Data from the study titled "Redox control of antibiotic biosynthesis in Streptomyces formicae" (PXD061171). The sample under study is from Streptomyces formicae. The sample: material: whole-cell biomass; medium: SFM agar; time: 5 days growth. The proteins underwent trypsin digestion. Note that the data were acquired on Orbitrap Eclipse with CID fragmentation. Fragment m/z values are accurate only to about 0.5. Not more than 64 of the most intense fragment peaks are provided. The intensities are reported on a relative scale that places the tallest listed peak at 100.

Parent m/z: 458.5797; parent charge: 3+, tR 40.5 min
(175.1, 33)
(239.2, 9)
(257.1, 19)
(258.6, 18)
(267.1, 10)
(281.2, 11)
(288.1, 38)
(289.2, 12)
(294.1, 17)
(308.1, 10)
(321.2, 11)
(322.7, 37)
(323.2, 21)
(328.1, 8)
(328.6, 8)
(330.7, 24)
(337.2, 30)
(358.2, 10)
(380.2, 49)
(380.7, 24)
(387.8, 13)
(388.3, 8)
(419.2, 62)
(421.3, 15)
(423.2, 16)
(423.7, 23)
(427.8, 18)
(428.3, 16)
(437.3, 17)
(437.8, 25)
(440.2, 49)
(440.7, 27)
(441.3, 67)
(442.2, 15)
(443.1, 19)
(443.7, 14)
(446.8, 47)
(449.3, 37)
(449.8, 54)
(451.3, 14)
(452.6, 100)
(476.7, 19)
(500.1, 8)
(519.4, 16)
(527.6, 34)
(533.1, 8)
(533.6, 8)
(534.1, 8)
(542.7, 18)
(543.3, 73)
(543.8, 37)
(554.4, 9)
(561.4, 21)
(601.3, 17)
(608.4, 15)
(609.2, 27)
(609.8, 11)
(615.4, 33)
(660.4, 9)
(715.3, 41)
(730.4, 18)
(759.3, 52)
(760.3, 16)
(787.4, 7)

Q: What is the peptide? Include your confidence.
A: [+304.2071]-GGPVDGFHQR
Estimated probability: 99%

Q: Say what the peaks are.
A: y1 at 175.1 | y3 at 440.2 | y5^2+ at 322.7 | y6 at 759.3 | y6^2+ at 380.2 | b2 at 419.2 | b4 at 615.4 | b5 at 730.4 | b6 at 787.4 | y3-NH3 at 423.2 | prec-H2O^3+ at 452.6 | y6 isotope at 760.3

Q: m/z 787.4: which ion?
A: Identity of m/z 787.4: b6 - the first 6 residues (GGPVDG), charge 1+.